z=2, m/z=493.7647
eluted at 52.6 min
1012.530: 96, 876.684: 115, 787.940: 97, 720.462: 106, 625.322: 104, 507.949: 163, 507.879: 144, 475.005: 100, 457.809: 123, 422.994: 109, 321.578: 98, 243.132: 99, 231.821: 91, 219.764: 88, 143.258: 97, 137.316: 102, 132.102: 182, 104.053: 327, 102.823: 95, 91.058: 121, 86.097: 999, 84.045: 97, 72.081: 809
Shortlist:
* IEADPVMVL, 0.90
Modifications: none
Monoisotopic mass: 985.5154 Da
Matched intensity: 60%
Bond coverage: 3 of 8
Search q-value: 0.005
Precursor neutral mass: 985.515 Da
Fragment matches: [(132.102, "y1"), (243.132, "b2"), (625.322, "b6"), (72.081, "Imm-V"), (84.045, "Imm-E-H2O"), (86.097, "Imm-L/I"), (104.053, "Imm-M")]

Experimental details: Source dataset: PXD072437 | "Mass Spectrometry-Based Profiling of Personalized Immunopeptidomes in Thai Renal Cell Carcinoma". Organism: Homo sapiens. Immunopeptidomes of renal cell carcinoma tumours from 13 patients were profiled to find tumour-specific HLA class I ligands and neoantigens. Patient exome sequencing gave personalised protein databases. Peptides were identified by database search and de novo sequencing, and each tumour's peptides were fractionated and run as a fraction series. Tissue pulverised and lysed; HLA class I complexes immunopurified with W6/32 antibody on Protein G; peptides eluted in 10% acetic acid; offline RP-HPLC into 11 pooled fractions; nano LC-MS/MS on Q Exactive, label-free. Sample details: material: kidney tumour tissue; clinical group: renal cell carcinoma; extract: HLA class I immunopeptides (W6/32 immunoprecipitation); fraction: 6. Note that the peptides were measured with no protease digestion. For these measurements the instrument was Q Exactive HF.